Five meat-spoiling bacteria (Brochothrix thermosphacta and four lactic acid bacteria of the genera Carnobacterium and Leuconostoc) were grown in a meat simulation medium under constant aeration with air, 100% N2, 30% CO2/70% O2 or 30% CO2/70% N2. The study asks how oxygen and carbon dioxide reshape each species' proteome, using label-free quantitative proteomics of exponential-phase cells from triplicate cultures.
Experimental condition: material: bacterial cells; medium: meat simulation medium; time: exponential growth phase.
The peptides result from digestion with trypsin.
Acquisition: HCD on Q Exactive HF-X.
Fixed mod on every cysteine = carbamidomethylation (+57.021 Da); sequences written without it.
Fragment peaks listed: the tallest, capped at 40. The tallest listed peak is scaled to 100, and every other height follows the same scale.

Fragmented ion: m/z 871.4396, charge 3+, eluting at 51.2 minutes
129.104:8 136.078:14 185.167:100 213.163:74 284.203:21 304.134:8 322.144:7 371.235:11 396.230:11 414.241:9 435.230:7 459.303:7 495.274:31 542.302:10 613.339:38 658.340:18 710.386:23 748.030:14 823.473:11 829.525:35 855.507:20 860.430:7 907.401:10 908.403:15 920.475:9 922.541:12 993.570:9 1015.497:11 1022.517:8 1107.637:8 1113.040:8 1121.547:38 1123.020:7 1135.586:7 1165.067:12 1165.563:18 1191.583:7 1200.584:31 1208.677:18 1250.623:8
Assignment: IVASPDFNFELDESKYVYPNHK (confidence 90%)
Mods: none
Calculated mass: 2611.2595 Da
Precursor error: +14.3 ppm
Cleavages seen: 8 of 21
Measured neutral mass: 2611.297 Da
Peak annotations:
495.274,y4
658.340,y5
920.475,y7
1015.497,y16^2
1121.547,y18^2
1200.584,y20^2
213.163,b2
284.203,b3
371.235,b4
1165.067,b20^2
129.104,y1-18
1113.040,y18-17^2
1191.583,y20-18^2
185.167,a2
136.078,imm(Y)
1165.563,b20^2 iso1